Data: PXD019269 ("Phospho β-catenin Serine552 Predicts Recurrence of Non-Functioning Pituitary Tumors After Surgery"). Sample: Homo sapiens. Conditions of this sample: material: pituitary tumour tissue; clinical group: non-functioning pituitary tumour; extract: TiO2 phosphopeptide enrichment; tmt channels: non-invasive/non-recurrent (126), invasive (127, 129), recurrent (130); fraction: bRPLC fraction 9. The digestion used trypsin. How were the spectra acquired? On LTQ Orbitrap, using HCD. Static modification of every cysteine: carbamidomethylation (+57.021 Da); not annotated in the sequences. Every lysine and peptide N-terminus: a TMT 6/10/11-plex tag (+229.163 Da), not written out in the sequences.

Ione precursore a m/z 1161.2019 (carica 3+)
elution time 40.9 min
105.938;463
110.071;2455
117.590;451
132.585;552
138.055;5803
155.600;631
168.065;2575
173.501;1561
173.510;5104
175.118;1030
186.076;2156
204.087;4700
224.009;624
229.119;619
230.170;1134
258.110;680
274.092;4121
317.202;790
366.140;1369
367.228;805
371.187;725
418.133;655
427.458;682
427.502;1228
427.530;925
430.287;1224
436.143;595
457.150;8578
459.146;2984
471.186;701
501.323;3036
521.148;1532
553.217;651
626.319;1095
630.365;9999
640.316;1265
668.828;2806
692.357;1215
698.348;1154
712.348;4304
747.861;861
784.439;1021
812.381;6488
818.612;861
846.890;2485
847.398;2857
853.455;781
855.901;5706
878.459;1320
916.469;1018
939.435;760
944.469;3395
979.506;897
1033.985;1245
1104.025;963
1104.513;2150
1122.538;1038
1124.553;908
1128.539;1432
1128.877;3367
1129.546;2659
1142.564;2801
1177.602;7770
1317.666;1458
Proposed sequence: SLAEPGCPTHGSAESPSTAAS(+79.97)PTTSVSSLTER [near certain, 98%]
Mods: phosphorylation on S21
Monoisotopic mass: 3480.5919 Da
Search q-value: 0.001
Matched peaks:
105.938;463 [n/a]
110.071;2455 [imm(H)]
117.590;451 [n/a]
132.585;552 [n/a]
138.055;5803 [n/a]
155.600;631 [n/a]
168.065;2575 [n/a]
173.501;1561 [n/a]
173.510;5104 [n/a]
175.118;1030 [y1]
186.076;2156 [n/a]
204.087;4700 [n/a]
224.009;624 [n/a]
229.119;619 [n/a]
230.170;1134 [tag ion]
258.110;680 [n/a]
274.092;4121 [n/a]
317.202;790 [b1]
366.140;1369 [n/a]
367.228;805 [n/a]
371.187;725 [n/a]
418.133;655 [n/a]
427.458;682 [n/a]
427.502;1228 [n/a]
427.530;925 [n/a]
430.287;1224 [b2]
436.143;595 [n/a]
457.150;8578 [n/a]
459.146;2984 [n/a]
471.186;701 [n/a]
501.323;3036 [b3]
521.148;1532 [n/a]
553.217;651 [n/a]
626.319;1095 [n/a]
630.365;9999 [b4]
640.316;1265 [b10 2+]
668.828;2806 [b11 2+]
692.357;1215 [y6]
698.348;1154 [n/a]
712.348;4304 [b12 2+]
747.861;861 [b13 2+]
784.439;1021 [b6]
812.381;6488 [b14 2+]
818.612;861 [n/a]
846.890;2485 [b15-H2O 2+]
847.398;2857 [b15-H2O 2+ isotope]
853.455;781 [n/a]
855.901;5706 [b15 2+]
878.459;1320 [y8]
916.469;1018 [a7]
939.435;760 [n/a]
944.469;3395 [b7]
979.506;897 [y9]
1033.985;1245 [b19 2+]
1104.025;963 [b21-H3PO4 2+]
1104.513;2150 [n/a]
1122.538;1038 [n/a]
1124.553;908 [b9-H2O]
1128.539;1432 [parent-H3PO4 3+]
1128.877;3367 [parent-H3PO4 3+ isotope]
1129.546;2659 [n/a]
1142.564;2801 [b9]
1177.602;7770 [y11]
1317.666;1458 [y13-H3PO4]